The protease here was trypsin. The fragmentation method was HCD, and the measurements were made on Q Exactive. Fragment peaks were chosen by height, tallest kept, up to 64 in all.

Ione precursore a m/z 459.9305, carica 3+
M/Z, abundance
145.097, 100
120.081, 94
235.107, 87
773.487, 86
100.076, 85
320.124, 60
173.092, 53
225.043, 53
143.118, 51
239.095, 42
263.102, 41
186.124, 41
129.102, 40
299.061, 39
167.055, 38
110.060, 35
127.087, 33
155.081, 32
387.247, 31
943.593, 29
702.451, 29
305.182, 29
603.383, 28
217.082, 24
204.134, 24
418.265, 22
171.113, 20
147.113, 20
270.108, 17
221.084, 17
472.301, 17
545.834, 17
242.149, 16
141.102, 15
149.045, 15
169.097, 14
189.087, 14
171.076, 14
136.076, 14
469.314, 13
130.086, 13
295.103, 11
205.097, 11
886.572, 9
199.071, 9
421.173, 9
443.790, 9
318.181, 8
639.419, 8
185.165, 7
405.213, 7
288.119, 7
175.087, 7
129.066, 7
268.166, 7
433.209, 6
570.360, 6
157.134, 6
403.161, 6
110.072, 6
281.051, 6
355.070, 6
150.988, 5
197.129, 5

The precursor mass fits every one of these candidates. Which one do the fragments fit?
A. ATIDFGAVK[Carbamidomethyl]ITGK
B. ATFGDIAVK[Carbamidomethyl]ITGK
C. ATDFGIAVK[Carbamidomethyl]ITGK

C, peptide ATDFGIAVK[Carbamidomethyl]ITGK. Matched b and y ions per candidate: 9 for A, 11 for B and 15 for C.

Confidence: highly likely
Marked peaks:
a2: 145.097
imm. F: 120.081
internal DF-CO: 235.107
y7: 773.487
internal DFG: 320.124
b2: 173.092
internal GI-CO: 143.118
internal DF: 263.102
y2-H2O: 186.124
y1-H2O: 129.102
b2-H2O: 155.081
y7++: 387.247
y9: 943.593
y6: 702.451
y3: 305.182
y5: 603.383
internal TD: 217.082
y2: 204.134
y4: 418.265
internal GI: 171.113
y1: 147.113
b3-H2O: 270.108
y9++: 472.301
y10++: 545.834
internal GIA: 242.149
internal TD-CO: 189.087
internal IAVK[Carbamidomethyl]: 469.314
y1-NH3: 130.086
internal FG: 205.097
y8: 886.572
internal TD-H2O: 199.071
internal TDFG: 421.173
y8++: 443.790
internal FGI: 318.181
b3: 288.119
internal DFGI: 433.209